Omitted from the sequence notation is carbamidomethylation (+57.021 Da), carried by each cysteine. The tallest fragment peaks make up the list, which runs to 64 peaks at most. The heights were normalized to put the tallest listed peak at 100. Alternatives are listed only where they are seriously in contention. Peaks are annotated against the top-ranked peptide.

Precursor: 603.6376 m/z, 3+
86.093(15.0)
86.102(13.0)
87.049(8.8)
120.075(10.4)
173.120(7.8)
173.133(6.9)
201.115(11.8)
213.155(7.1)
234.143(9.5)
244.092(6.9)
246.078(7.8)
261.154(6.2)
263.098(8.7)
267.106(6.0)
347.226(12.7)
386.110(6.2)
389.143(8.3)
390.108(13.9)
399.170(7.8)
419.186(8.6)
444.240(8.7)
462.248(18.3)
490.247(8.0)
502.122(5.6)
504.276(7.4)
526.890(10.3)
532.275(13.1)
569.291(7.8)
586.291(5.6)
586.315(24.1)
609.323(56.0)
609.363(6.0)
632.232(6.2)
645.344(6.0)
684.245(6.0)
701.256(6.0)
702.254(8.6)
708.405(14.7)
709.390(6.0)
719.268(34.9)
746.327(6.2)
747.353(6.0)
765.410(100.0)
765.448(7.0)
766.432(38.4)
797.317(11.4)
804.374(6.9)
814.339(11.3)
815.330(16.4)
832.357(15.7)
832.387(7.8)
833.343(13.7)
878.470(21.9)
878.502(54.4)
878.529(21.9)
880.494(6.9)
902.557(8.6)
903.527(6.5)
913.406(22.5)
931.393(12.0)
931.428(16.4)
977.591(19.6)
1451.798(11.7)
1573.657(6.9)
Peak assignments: y_2+ +SK = 234.143; y_3+ +L = 347.226; y_4+ +D = 462.248; y_5+ +F = 609.323; y_6+ +V = 708.405; y_7+ +G = 765.410; y_8+ +L = 878.502; b_6+ = 719.268; b_7+ +I = 832.357; b_8+ +V = 931.428; y_4-H2O+ = 444.240; b_6-H2O+ = 701.256; b_6-NH3+ = 702.254; b_7-H2O+ = 814.339; b_7-NH3+ = 815.330; b_8-H2O+ = 913.406; int. EN = 244.092; int. NCD = 390.108
Sequence: SLENCDIVLGVFDLSK - very strong
Mods: only the fixed ones
Chemical formula: C79H129N19O27S
Calculated monoisotopic mass: 1807.9026 Da
Mass error: -6.4 ppm
Intensity explained: 48%
Bond coverage: 9 of 15
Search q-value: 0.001
Precursor neutral mass: 1807.891 Da

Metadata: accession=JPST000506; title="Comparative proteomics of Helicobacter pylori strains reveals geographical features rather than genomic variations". Protease: trypsin.